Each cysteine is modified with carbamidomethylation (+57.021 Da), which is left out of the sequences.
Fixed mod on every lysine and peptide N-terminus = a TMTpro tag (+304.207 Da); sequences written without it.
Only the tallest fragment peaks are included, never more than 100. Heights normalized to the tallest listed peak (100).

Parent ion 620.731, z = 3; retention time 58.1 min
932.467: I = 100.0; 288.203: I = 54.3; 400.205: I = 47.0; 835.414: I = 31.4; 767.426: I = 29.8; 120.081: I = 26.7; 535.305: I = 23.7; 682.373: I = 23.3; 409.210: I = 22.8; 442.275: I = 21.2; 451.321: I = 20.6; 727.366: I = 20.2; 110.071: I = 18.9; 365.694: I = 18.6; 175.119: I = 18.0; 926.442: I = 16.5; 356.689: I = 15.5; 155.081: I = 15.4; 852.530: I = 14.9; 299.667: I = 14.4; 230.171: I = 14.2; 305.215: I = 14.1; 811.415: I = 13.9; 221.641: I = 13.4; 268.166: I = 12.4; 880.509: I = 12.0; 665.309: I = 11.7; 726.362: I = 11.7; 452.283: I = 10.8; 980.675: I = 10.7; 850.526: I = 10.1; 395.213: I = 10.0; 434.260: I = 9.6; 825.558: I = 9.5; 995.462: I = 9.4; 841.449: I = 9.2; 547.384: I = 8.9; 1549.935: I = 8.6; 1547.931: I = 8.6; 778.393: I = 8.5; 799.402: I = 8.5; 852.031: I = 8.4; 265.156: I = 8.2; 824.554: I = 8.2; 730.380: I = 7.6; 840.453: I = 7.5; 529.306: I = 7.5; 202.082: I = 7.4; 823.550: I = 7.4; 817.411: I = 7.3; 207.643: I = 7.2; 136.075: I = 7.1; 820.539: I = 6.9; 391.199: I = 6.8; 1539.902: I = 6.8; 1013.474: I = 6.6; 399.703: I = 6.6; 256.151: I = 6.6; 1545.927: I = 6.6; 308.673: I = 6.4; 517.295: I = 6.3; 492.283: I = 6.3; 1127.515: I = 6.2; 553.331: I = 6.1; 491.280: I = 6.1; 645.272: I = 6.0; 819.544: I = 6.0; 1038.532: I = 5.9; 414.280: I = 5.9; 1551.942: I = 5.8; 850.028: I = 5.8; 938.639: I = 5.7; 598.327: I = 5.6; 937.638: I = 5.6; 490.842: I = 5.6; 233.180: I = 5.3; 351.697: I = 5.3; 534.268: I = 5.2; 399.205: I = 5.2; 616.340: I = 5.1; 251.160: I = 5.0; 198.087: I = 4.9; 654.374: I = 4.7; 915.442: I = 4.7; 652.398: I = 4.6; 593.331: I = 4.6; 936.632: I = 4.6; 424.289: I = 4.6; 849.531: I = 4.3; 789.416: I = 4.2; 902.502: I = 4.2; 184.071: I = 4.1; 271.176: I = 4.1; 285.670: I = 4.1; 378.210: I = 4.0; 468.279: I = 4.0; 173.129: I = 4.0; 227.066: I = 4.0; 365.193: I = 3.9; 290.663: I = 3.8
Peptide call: FTVDLPKK
Confidence in the match: 90%
Modified residues: only the fixed ones
Elemental formula: C69[13C]21H149N13[15N]6O21
Calculated monoisotopic mass: 1859.1702 Da
Bond coverage: 6 of 7
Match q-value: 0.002
Taxon: Homo sapiens
Peak labels: imm(F) = 120.081, tag ion = 305.215, a1 = 424.289, y1 = 451.321, b1 = 452.283, y3^2 = 490.842, y4^2 = 547.384, b2 = 553.331, b3 = 652.398, b4 = 767.426, b5 = 880.509, y3 = 980.675
Probably mixed in: HSSNSLPGLMMDLR [z=3] - y1 = 175.119, y2 = 288.203, b2 = 529.306, y4 = 534.268, b3 = 616.340, y5 = 665.309, b4 = 730.380, y6 = 778.393, b5 = 817.411, y7 = 835.414, y8 = 932.467

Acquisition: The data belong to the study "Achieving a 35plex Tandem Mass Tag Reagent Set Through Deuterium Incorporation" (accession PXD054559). The material is from Homo sapiens. The sample: material: cells. Enzymatic digestion was performed using trypsin. Fragmentation was carried out by HCD.